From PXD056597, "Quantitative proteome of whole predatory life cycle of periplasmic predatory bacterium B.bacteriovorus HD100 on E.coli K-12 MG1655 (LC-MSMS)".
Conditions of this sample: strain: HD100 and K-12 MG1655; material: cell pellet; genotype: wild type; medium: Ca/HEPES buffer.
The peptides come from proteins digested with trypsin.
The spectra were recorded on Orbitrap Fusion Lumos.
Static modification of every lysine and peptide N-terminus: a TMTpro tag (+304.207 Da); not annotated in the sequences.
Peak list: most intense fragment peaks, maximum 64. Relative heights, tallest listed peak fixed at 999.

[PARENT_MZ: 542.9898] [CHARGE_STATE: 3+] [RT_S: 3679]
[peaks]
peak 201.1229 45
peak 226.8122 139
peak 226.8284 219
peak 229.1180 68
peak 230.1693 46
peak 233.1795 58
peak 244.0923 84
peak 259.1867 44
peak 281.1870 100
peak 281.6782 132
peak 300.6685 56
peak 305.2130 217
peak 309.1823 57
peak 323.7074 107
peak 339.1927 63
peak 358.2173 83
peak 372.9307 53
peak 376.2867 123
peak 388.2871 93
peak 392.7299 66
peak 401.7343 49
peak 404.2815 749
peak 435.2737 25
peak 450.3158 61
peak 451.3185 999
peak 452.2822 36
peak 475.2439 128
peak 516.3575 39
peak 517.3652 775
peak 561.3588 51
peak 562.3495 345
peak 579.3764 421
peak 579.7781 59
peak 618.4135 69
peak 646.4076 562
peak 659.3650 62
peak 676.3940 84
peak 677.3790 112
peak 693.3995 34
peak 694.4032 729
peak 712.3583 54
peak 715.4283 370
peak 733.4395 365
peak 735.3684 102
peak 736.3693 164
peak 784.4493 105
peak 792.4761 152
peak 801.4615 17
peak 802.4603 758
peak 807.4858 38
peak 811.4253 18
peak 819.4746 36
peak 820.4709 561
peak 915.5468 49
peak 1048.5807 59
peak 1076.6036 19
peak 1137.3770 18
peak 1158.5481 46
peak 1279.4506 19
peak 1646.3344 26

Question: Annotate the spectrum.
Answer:
- 451.3185: y1
- 579.3764: y2
- 694.4032: y3
- 807.4858: y4
- 404.2815: b1
- 517.3652: b2
- 646.4076: b3
- 733.4395: b4
- 820.4709: b5
- 1048.5807: b7
- 562.3495: y2-NH3
- 281.6782: y2-NH3²⁺
- 676.3940: y3-H2O
- 677.3790: y3-NH3
- 339.1927: y3-NH3²⁺
- 715.4283: b4-H2O
- 802.4603: b5-H2O
- 915.5468: b6-H2O
- 376.2867: a1
- 618.4135: a3
- 792.4761: a5
- 201.1229: internal-SI
- 229.1180: internal-ID
- 244.0923: internal-DQ
- 305.2130: whole tag

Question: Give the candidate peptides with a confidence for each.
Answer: VLESSIDQK [very high, 99%]

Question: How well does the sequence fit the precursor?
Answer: The calculated m/z comes out at 542.9901, for an error of -0.6 ppm.